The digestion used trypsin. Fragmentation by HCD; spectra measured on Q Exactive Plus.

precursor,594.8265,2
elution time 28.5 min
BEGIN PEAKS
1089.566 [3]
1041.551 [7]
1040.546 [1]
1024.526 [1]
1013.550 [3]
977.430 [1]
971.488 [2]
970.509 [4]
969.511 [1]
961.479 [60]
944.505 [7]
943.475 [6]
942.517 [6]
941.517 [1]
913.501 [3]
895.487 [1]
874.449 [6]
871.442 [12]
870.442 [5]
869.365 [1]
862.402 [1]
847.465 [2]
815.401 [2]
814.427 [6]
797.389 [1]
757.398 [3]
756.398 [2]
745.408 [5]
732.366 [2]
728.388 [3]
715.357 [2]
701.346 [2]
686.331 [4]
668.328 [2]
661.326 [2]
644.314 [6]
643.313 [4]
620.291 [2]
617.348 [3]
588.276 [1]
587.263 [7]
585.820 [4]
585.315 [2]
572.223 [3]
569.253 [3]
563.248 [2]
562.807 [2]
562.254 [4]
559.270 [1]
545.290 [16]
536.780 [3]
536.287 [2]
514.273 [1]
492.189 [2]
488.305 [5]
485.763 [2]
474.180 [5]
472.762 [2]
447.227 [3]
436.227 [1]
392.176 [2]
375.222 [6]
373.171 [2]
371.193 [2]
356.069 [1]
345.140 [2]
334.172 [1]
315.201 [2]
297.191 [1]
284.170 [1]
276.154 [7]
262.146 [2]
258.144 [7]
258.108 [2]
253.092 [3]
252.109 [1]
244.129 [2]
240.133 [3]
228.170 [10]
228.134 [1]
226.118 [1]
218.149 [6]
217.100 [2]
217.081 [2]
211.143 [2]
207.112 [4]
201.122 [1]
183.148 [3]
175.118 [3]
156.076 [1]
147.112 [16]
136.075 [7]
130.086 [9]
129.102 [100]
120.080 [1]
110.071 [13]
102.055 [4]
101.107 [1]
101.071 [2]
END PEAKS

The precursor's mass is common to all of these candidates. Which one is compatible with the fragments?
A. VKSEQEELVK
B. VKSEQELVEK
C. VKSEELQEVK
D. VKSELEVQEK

Option B. In terms of matched b and y ions, the counts are 12 for A, 15 for B, 11 for C and 10 for D.

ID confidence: high, 99%
Ions assigned:
101.07  imm(Q)
101.11  imm(K)
102.06  imm(E)
129.10  y1-H2O
130.09  y1-NH3
147.11  y1
211.14  b2-NH3
228.17  b2
258.14  y2-H2O
276.15  y2
297.19  b3-H2O
315.20  b3
345.14  int(SEQ)
371.19  int(QEL)
375.22  y3
474.18  int(SEQE)
488.31  y4
536.29  y9-H2O++
536.78  y9-NH3++
545.29  y9++
585.82  precursor-H2O++
617.35  y5
701.35  b6
745.41  y6
814.43  b7
874.45  y7
895.49  b8-H2O
913.50  b8
943.48  y8-H2O
961.48  y8
1024.53  b9-H2O
1089.57  y9